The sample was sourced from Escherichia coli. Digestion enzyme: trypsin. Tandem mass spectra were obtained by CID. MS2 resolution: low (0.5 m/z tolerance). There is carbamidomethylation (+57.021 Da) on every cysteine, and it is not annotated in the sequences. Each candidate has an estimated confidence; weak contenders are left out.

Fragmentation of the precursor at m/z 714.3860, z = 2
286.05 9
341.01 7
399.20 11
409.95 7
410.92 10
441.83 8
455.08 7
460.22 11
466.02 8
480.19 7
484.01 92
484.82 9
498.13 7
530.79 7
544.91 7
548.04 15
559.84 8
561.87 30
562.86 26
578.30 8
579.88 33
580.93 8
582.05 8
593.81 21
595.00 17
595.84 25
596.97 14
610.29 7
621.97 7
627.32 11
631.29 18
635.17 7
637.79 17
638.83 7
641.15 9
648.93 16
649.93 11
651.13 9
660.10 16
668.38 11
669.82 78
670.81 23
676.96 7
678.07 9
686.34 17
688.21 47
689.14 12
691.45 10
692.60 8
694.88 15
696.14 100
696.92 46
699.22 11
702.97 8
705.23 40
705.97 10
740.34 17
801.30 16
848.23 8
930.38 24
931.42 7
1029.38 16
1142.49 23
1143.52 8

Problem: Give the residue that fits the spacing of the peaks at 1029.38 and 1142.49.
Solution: Gap 113.11: leucine or isoleucine (L/I), residue mass 113.08.

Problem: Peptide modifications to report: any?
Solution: No modification to report.

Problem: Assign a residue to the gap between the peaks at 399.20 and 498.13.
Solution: Between the peaks lies a gap of 98.93, matching valine (V), for which the residue mass is 99.07.

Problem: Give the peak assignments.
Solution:
ion	m/z
y7	688.21
parent-H2O^2+	705.23
y9	930.38
y11	1142.49
y6	631.29
b6	740.34
y10	1029.38
y8	801.30
y7 13C	689.14
b5	627.32
b3	399.20
y4	460.22
b2	286.05
y11 13C	1143.52
y9 13C	931.42
b4-H2O	480.19
b4	498.13

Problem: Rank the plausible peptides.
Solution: WVLVELGGNDGLR
Assignment confidence: firm
Competing matches: none

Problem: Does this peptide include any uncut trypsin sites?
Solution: Count: 0.

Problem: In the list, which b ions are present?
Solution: b2, b3, b4, b5 and b6.